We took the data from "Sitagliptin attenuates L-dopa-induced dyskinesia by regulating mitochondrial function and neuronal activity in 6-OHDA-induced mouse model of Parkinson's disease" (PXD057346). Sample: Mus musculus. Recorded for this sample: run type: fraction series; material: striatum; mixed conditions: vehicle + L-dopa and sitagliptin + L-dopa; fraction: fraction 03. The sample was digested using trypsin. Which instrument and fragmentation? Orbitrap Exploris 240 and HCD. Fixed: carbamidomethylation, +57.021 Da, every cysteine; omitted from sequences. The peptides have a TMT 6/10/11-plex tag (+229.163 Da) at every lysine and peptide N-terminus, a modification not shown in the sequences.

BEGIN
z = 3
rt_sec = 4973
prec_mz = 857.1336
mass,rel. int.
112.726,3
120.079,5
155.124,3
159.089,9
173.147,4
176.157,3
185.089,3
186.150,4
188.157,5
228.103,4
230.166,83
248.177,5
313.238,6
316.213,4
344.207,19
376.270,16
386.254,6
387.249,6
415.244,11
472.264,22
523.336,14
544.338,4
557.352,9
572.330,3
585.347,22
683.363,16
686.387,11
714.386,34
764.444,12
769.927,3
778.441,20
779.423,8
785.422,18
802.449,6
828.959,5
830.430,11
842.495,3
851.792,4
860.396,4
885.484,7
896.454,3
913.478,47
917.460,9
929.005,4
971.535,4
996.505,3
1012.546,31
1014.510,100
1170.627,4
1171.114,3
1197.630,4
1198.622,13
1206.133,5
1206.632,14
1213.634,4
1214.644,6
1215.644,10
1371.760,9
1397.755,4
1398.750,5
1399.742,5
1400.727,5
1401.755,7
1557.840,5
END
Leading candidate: NAGIEAQVWKPSFCFK (confident)
Chemical formula: C111[13C]12H188N25[15N]3O29S
Theoretical neutral mass: 2568.4131 Da
Bonds covered: 15 of 15
Protein match: Synaptopodin (Synpo, Q8CC35)
Residues: 914-929
Precursor neutral mass: 2568.379 Da
Order taken from the database: none
Matched peaks: 1014.510 = y6, 230.166 = cleaved tag, 913.478 = b7, 714.386 = b5, 1012.546 = b8, 585.347 = b4, 472.264 = b3, 778.441 = b10 2+, 344.207 = b1, 785.422 = b6, 683.363 = y3, 376.270 = y1, 523.336 = y2, 1198.622 = b9, 686.387 = y7 2+, 830.430 = y4, 415.244 = b2, 557.352 = a4, 917.460 = y5, 159.089 = imm(W), 1371.760 = y7, 779.423 = y8 2+, 885.484 = a7, 387.249 = a2, 828.959 = y9 2+, 120.079 = imm(F), 1557.840 = y8, 316.213 = a1, 1170.627 = a9, 544.338 = int. WK, 896.454 = b7-NH3, 996.505 = y6-H2O, 769.927 = b10-NH3 2+, 185.089 = int. PS